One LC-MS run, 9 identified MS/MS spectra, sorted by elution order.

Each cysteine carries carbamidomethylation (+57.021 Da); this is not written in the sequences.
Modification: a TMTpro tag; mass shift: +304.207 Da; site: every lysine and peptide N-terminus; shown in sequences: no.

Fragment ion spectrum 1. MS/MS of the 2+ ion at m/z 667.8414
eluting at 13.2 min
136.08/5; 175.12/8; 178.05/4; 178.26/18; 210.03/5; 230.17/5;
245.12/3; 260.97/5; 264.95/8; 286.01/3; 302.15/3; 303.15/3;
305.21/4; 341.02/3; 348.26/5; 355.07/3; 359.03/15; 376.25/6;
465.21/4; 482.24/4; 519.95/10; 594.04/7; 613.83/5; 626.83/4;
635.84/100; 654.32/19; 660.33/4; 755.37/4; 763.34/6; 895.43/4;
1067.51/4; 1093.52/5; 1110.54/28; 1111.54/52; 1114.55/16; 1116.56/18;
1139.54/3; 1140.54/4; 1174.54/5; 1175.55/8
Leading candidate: AGM[Oxidation]TATYGSR (prob. 90%)
Precursor mass error: +4.6 ppm
Backbone bonds with an ion: 5 of 9
Protein: Plakophilin-2 (Pkp2, Q9CQ73)
Protein positions: 113-122
Species: Mus musculus
Peaks accounted for: imm Y 136.08, y1 175.12, y2-NH3 245.12, y3-NH3 302.15, tag ion 305.21, a1 348.26, b1 376.25, y4-NH3 465.21, y4 482.24, prec-CH4SO 2+ 635.84, y6 654.32, y7 755.37, y9-CH4SO 895.43

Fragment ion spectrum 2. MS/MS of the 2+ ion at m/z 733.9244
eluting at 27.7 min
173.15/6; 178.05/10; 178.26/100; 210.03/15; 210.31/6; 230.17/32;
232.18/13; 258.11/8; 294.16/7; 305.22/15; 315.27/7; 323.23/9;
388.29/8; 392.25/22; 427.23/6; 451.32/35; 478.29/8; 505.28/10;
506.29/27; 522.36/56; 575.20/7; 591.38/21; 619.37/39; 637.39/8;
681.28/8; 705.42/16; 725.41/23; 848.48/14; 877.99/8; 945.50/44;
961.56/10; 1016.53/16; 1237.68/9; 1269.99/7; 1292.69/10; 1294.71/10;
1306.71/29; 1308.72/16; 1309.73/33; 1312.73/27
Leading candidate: SNLNPDAK (prob. 90%)
Precursor mass error: -3.0 ppm
Backbone bonds with an ion: 6 of 7
Protein: Polyadenylate-binding protein-interacting protein 2B (Paip2b, Q91W45)
Protein positions: 121-128
Species: Mus musculus
Peaks accounted for: tag ion 305.22, b1 392.25, y1 451.32, a2 478.29, b2 506.29, y2 522.36, a3 591.38, b3 619.37, y3 637.39, prec-NH3 2+ 725.41, y5 848.48, b6 945.50, y6 961.56, b7 1016.53

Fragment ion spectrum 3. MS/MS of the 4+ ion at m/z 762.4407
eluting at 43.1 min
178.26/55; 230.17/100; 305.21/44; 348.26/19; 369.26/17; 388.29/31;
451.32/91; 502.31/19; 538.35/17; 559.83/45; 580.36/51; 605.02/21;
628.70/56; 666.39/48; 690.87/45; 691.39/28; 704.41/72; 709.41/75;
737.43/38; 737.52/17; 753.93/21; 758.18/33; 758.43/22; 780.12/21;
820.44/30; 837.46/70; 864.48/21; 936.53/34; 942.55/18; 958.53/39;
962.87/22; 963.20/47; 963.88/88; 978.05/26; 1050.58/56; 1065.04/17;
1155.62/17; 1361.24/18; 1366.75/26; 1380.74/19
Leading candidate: KHEDFDKAINVQEEK (prob. 99%)
Precursor mass error: +3.1 ppm
Backbone bonds with an ion: 12 of 14
Protein: Spectrin alpha chain, non-erythrocytic 1 (Sptan1, P16546)
Protein positions: 1486-1500
Species: Mus musculus
Peaks accounted for: tag ion 305.21, b1 2+ 369.26, y1 451.32, b3 2+ 502.31, b4 2+ 559.83, y2 580.36, b7 3+ 605.02, b8 3+ 628.70, b9 3+ 666.39, b6 2+ 690.87, b10 3+ 704.41, y3 709.41, b11 3+ 737.43, b1 737.52, prec-NH3 4+ 758.18, prec-NH3 4+ isotope 758.43, b12 3+ 780.12, y4-NH3 820.44, y4 837.46, y5 936.53, b8 2+ 942.55, y6 1050.58, y14 2+ 1155.62, b6 1380.74

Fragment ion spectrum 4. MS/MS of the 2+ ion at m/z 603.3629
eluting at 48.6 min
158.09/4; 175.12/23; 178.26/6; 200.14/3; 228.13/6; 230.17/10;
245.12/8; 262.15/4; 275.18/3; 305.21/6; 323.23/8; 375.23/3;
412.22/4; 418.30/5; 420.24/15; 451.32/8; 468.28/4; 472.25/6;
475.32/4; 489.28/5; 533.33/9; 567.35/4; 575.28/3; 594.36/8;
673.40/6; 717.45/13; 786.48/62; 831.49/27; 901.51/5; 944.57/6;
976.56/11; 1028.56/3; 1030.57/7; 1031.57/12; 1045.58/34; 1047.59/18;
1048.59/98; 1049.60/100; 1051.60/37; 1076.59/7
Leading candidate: DIAINISR (prob. 99%)
Precursor mass error: +1.0 ppm
Backbone bonds with an ion: 6 of 7
Protein: Biogenesis of lysosome-related organelles complex 1 subunit 2 (Bloc1s2, Q9CWG9)
Protein positions: 83-90
Species: Mus musculus
Peaks accounted for: y1-NH3 158.09, y1 175.12, y2-NH3 245.12, y2 262.15, tag ion 305.21, y3 375.23, b1 420.24, y4-NH3 472.25, y4 489.28, b2 533.33, prec-H2O 2+ 594.36, y6 673.40, b4 717.45, y7 786.48, b5 831.49, b6 944.57

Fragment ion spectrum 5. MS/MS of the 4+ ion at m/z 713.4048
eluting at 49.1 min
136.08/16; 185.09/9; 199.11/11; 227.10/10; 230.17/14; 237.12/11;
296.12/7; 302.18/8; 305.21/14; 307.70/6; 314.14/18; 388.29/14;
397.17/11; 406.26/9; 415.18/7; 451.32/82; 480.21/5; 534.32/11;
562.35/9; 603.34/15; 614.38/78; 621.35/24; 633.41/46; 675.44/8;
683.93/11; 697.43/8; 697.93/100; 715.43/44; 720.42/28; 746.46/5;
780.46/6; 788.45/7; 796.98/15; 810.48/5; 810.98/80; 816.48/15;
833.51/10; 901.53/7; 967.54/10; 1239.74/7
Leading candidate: TQSVLKEPEPTDTTTYK (prob. 99%)
Precursor mass error: +2.0 ppm
Backbone bonds with an ion: 14 of 16
Protein: NADH dehydrogenase [ubiquinone] flavoprotein 3, mitochondrial (Ndufv3, Q8BK30)
Protein positions: 52-68
Species: Mus musculus
Peaks accounted for: imm Y 136.08, internal-PT 199.11, internal-EP 227.10, internal-PTD-H2O 296.12, tag ion 305.21, y2 2+ 307.70, internal-PTD 314.14, b1 406.26, internal-PTDT 415.18, y1 451.32, b2 534.32, internal-KE 562.35, b3-H2O 603.34, y2 614.38, b3 621.35, b6 2+ 633.41, internal-LKE 675.44, y3-H2O 697.43, b7 2+ 697.93, y3 715.43, b4 720.42, b8 2+ 746.46, internal-KEPE 788.45, b9 2+ 810.98, y4 816.48, b5 833.51, b12 2+ 967.54

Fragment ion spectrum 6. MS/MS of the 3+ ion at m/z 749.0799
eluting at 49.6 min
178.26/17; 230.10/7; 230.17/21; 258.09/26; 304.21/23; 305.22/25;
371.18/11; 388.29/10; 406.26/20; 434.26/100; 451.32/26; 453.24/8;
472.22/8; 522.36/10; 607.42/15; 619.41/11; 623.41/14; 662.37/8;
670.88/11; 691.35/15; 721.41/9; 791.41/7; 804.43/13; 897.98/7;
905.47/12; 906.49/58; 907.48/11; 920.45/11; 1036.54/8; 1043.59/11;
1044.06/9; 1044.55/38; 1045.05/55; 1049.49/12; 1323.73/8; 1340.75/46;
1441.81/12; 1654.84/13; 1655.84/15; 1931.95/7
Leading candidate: EPCITPSGITYDRK (prob. 90%)
Precursor mass error: +4.9 ppm
Backbone bonds with an ion: 6 of 13
Protein: E3 ubiquitin-protein ligase CHIP (Stub1, Q9WUD1)
Protein positions: 243-256
Species: Mus musculus
Peaks accounted for: internal-PC-CO 230.10, internal-PC 258.09, y2 2+ 304.21, tag ion 305.22, internal-PCI 371.18, a1 406.26, b1 434.26, y1 451.32, internal-PCIT 472.22, y2 607.42, y9-NH3 2+ 662.37, y9 2+ 670.88, b3 691.35, y10 2+ 721.41, b4 804.43, b5 905.47, y13 2+ 906.49, y9-NH3 1323.73, y9 1340.75, y10 1441.81

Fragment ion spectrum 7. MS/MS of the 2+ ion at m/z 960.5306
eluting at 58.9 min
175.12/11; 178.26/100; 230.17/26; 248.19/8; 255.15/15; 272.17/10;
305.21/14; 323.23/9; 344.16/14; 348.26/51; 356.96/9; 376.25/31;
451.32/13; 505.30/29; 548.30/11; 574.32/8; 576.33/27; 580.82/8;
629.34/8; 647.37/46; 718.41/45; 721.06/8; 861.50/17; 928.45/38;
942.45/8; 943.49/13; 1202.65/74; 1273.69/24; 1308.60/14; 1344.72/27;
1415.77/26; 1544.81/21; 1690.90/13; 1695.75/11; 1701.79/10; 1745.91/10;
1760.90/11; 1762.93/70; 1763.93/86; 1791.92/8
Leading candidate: AEAAAPYTVLAQSAPR (prob. 99%)
Precursor mass error: +1.5 ppm
Backbone bonds with an ion: 8 of 15
Protein: Latent-transforming growth factor beta-binding protein 4 (Ltbp4, Q8K4G1)
Protein positions: 260-275
Species: Mus musculus
Peaks accounted for: y1 175.12, y2-NH3 255.15, y2 272.17, tag ion 305.21, a1 348.26, b1 376.25, b2 505.30, internal-PYTVL 574.32, b3 576.33, y6 629.34, b4 647.37, b5 718.41, y11 1202.65, y12 1273.69, y13 1344.72, y14 1415.77, y15 1544.81

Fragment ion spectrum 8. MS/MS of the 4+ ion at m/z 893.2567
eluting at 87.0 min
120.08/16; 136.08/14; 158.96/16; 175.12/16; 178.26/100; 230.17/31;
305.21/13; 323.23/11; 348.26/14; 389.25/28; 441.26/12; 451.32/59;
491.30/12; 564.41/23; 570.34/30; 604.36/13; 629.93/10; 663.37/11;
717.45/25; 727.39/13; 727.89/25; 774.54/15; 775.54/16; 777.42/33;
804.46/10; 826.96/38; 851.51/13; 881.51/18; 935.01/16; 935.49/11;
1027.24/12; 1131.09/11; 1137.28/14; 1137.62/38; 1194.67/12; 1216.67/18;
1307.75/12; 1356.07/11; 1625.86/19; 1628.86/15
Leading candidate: WTKDGEEVVESPALLLEKEDTIR (prob. 99%)
Precursor mass error: +4.7 ppm
Backbone bonds with an ion: 11 of 22
Peaks accounted for: y1 175.12, tag ion 305.21, y3 389.25, b1 491.30, b4 2+ 570.34, b6 2+ 663.37, b7 2+ 727.89, b8 2+ 777.42, b9 2+ 826.96, y12 2+ 851.51, b11 2+ 935.01, y22 3+ 1027.24, y7 1194.67, y8 1307.75

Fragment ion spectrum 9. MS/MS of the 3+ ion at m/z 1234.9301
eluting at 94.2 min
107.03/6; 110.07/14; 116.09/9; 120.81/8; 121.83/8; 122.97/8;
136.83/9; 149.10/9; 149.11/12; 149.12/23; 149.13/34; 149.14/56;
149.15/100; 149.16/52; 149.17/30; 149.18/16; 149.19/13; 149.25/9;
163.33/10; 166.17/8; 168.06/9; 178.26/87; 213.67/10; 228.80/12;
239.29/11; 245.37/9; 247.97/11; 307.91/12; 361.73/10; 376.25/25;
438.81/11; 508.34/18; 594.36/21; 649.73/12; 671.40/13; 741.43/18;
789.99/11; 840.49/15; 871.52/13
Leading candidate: AAFFVTLDEDSHCYNPDDETSLSLYGK (prob. 90%)
Precursor mass error: -0.2 ppm
Backbone bonds with an ion: 7 of 26
Protein: Carnitine O-palmitoyltransferase 1, muscle isoform (Cpt1b, Q924X2)
Protein positions: 415-441
Species: Mus musculus
Peaks accounted for: imm H 110.07, b1 376.25, y2 508.34, b3 594.36, y3 671.40, b4 741.43, b5 840.49, y5 871.52

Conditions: The sample material stems from Mus musculus. Sample conditions: material: heart. Digestion enzyme: trypsin. Peptides were fragmented with HCD and the spectra were recorded on Orbitrap Fusion Lumos.